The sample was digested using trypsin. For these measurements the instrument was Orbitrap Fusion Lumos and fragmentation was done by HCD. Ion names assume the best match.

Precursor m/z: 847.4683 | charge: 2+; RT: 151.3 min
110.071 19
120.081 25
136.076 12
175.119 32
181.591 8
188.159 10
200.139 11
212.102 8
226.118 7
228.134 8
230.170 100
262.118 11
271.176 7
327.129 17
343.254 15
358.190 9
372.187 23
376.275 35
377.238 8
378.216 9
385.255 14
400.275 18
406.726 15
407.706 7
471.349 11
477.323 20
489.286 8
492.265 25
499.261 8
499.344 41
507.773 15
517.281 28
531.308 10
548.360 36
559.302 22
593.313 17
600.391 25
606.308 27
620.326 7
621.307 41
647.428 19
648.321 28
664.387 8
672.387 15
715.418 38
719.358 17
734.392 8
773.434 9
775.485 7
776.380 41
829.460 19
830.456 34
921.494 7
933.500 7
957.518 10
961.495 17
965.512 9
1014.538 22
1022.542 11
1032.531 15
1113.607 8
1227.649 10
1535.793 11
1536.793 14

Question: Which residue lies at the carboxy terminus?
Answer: Arginine (R).

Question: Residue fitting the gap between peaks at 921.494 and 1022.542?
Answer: The gap amounts to 101.048; the matching residue is threonine (T) at residue mass 101.048.

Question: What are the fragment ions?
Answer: whole tag at 230.170, b(7) at 830.456, y(1) at 175.119, Imm-F at 120.081, b(4) at 559.302, b(8) at 961.495, b(5) at 672.387, b(9) at 1032.531, y(9) at 1022.542, a(4) at 531.308, b(6) at 773.434, y(2)-NH3 at 271.176, y(8) at 921.494, a(8) at 933.500

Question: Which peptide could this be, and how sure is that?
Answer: [+229.1629]-GGNTLTGMALNFIR (confidence 0.99)

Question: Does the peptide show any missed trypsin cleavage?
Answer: It has none.